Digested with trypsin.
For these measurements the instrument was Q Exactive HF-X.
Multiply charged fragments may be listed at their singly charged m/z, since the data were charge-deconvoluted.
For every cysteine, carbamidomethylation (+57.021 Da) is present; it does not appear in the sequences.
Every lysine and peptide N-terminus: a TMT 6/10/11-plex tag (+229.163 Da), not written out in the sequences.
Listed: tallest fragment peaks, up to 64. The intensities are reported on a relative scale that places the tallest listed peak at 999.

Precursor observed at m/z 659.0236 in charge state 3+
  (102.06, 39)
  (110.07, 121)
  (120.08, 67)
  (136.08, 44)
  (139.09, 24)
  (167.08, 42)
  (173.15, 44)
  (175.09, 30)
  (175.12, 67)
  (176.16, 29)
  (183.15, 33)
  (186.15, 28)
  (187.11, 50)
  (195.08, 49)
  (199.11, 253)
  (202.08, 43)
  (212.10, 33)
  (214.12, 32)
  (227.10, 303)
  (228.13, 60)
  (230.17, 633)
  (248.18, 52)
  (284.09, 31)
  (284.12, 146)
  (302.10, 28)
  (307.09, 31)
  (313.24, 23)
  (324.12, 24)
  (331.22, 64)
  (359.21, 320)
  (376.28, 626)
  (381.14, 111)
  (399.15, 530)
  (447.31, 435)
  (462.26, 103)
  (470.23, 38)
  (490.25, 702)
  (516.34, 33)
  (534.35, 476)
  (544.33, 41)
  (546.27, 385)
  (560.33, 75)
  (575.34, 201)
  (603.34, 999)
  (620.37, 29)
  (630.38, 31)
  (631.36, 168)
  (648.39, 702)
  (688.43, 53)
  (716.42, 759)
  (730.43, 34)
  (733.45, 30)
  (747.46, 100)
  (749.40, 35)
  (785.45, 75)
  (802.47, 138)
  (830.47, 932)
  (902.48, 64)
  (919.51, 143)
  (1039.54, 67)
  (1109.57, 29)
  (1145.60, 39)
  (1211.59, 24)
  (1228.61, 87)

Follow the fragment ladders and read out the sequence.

The precursor ion at m/z 659.0236 carries charge 3+, so its neutral mass is 1974.049 Da.

y ions read from the C-terminal end; the starting point is water plus a proton (19.018):
y1 376.28: +357.26 = K(+229.16)
y2 447.31: +71.03 = A
y3 534.35: +87.04 = S
y4 648.39: +114.04 = N
y5 747.46: +99.07 = V
y7 919.51: +172.05 = a gap that could be D + G
y9 1145.60: +226.09 = a gap that could be E + P
Subtracting the last y ion from MH+: 829.46 = a gap that this step does not resolve

b ions in order from the N-terminus, measured from a proton (1.007):
b1 359.21: +358.20 = E with the terminal +229.16
b2 490.25: +131.04 = M
b3 603.34: +113.09 = L/I
b4 716.42: +113.08 = L/I
b5 830.47: +114.05 = N
b 1228.61: +398.14 = a gap that this step does not resolve

Reading, N- to C-terminus: EMLLN[226.09 Da][172.05 Da]VNSAK (unresolved stretches are given as masses). Mass does not tell L from I, so L stands for either.

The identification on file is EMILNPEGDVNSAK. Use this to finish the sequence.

226.09 Da is PE, whose residues add up to 226.095.
172.05 Da is GD, whose residues add up to 172.048.
Its calculated mass is 1974.050 Da, and the precursor gives 1974.049.

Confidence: secure, 99%
Labelled peaks: 102.06 = imm(E), 199.11 = internal-PE-CO, 202.08 = internal-NS, 212.10 = internal-NP, 214.12 = internal-VN, 227.10 = internal-PE, 228.13 = internal-LN, 230.17 = whole tag, 284.09 = internal-EGD-H2O, 284.12 = internal-PEG, 302.10 = internal-EGD, 331.22 = a1+, 359.21 = b1+, 376.28 = y1+, 399.15 = internal-PEGD, 447.31 = y2+, 462.26 = a2+, 490.25 = b2+, 516.34 = y3-H2O+, 534.35 = y3+, 575.34 = a3+, 603.34 = b3+, 630.38 = y4-H2O+, 631.36 = y4-NH3+, 648.39 = y4+, 688.43 = a4+, 716.42 = b4+, 730.43 = y5-NH3+, 747.46 = y5+, 802.47 = a5+, 830.47 = b5+, 902.48 = y7-NH3+, 919.51 = y7+, 1039.54 = b7-NH3+, 1145.60 = y9+, 1211.59 = b9-NH3+, 1228.61 = b9+